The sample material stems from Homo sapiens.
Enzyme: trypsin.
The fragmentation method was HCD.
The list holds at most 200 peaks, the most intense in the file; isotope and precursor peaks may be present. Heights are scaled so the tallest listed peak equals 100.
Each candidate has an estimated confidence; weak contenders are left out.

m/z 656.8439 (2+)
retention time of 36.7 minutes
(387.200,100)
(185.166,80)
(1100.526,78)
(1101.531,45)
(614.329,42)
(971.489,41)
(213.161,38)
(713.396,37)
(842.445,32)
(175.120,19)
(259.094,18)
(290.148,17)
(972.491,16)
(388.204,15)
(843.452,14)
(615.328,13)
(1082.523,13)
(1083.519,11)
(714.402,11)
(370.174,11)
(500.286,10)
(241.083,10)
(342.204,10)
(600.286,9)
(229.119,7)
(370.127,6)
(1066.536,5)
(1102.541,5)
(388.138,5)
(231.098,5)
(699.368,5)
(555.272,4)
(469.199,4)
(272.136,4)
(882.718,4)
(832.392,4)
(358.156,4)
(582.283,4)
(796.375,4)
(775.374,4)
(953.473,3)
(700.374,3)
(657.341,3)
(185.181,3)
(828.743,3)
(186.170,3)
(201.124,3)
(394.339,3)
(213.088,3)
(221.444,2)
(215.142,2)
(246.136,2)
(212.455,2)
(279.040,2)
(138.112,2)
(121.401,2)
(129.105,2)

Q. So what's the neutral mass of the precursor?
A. 1311.673 Da = 2 × (m/z − 1.00728).

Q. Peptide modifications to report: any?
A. Yes, the peptide bears deamidation on N10.

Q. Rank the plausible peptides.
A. LVEEEVNIPN[Deamidated]R
Probability: 99%

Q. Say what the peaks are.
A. y_3 = 387.200 | a_2 = 185.166 | y_9 = 1100.526 | y_9+i = 1101.531 | y_5 = 614.329 | y_8 = 971.489 | b_2 = 213.161 | y_6 = 713.396 | y_7 = 842.445 | y_1 = 175.120 | int EE = 259.094 | y_2 = 290.148 | y_8+i = 972.491 | y_3+i = 388.204 | y_7+i = 843.452 | y_5+i = 615.328 | y_9-H2O = 1082.523 | y_9-H2O+i = 1083.519 | y_6+i = 714.402 | y_3-NH3 = 370.174 | y_4 = 500.286 | int EE-H2O = 241.083 | b_3 = 342.204 | b_5 = 600.286 | int VE = 229.119 | int EEE-H2O = 370.127 | y_9+2i = 1102.541 | int EEE = 388.138 | int EE-CO = 231.098 | y_2-H2O = 272.136 | b_5-H2O = 582.283 | b_7-NH3 = 796.375 | y_8-H2O = 953.473 | a_2+i = 186.170 | int VE-CO = 201.124 | int PN[Deamidated] = 213.088